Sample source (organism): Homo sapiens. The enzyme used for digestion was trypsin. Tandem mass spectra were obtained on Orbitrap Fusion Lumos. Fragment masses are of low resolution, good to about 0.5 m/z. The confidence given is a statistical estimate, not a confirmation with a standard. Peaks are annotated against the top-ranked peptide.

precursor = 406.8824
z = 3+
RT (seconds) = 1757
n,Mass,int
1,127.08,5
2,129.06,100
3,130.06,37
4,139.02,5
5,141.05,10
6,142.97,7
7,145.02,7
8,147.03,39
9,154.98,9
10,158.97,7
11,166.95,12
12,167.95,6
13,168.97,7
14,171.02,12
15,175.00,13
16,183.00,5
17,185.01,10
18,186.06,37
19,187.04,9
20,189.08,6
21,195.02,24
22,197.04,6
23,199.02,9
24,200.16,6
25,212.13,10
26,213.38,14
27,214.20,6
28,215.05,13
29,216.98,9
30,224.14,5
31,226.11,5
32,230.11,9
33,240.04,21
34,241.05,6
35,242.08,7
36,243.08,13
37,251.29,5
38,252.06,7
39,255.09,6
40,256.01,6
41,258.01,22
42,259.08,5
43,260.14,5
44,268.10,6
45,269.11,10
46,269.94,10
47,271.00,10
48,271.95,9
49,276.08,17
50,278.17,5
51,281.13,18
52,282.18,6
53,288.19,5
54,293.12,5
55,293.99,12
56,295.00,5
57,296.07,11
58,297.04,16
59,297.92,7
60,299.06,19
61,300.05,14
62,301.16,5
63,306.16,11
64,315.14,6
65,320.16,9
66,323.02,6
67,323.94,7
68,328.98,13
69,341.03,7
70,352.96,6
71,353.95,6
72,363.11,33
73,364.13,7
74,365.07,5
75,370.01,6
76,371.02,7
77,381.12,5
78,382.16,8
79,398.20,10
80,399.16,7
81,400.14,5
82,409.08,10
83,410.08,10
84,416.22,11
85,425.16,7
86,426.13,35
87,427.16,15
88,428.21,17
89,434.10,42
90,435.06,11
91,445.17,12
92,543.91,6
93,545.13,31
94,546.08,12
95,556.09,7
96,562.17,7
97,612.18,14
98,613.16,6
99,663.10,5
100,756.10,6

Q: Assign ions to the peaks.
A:
129.06 → y1-18
147.03 → y1
186.06 → b2
276.08 → y2
281.13 → b3-18
299.06 → b3
320.16 → b6-18^2+
363.11 → y3
364.13 → y3 13C
428.21 → b4
434.10 → y4
435.06 → y4 13C
562.17 → y5

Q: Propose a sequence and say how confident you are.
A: GKIEQTQASEK - confident, 99%

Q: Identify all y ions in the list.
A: y1, y2, y3, y4 and y5.

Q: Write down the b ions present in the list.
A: b2, b3 and b4.